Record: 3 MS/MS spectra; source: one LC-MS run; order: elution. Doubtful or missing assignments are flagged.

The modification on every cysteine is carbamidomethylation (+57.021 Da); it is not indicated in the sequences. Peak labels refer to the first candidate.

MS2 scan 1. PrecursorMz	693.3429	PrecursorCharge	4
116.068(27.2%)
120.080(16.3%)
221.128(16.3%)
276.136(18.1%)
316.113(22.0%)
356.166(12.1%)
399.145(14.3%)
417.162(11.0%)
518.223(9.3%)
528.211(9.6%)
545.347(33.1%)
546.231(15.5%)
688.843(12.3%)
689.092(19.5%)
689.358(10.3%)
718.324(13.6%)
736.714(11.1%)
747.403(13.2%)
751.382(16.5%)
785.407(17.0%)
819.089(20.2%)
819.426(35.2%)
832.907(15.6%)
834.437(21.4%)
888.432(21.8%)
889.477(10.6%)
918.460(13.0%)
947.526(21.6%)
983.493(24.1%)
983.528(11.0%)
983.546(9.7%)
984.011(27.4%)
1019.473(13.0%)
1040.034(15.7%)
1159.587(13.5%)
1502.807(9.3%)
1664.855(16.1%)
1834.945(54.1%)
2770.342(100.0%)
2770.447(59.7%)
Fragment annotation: -
Suggested sequence: unknown
Measured neutral mass: 2769.342 Da

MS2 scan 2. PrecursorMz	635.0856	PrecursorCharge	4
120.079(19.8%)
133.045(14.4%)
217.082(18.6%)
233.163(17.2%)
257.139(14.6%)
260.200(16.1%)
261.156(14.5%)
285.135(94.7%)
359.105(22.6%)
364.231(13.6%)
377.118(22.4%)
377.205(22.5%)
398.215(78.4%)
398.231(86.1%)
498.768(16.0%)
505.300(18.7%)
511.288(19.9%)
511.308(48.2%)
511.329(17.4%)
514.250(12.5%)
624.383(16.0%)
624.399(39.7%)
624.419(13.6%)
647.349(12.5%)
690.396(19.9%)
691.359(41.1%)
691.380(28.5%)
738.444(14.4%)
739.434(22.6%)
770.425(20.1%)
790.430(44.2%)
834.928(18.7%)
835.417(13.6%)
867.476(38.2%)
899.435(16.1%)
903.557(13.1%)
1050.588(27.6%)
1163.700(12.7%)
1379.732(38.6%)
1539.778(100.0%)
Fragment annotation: -
Suggested sequence: unidentified
Measured neutral mass: 2536.313 Da

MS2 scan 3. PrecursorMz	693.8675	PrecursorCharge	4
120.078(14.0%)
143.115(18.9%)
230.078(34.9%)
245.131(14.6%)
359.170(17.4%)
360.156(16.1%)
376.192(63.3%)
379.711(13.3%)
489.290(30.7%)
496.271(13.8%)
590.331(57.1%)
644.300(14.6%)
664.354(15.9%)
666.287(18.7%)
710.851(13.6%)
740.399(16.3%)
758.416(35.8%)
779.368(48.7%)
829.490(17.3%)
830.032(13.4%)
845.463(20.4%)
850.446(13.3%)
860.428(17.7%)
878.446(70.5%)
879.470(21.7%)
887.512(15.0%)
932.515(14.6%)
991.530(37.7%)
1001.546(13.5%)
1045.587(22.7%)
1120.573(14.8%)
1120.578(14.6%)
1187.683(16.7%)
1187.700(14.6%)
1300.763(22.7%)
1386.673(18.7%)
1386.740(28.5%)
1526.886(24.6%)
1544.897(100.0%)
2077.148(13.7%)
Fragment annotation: -
Suggested sequence: not identified
Measured neutral mass: 2771.441 Da

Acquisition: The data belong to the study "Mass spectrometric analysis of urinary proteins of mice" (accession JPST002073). The analysed material came from Mus musculus. The study identifies urinary proteins that rise when proximal tubular endocytic uptake via megalin is lost. Urine from conditional megalin knockout mice was compared with control mice, and urine from cilastatin-treated C57BL/6J mice with vehicle-treated mice, with four mice per group and two injections per sample. Conditions of this sample: material: urine. The proteins underwent trypsin digestion. Instrument for these spectra: TripleTOF 5600.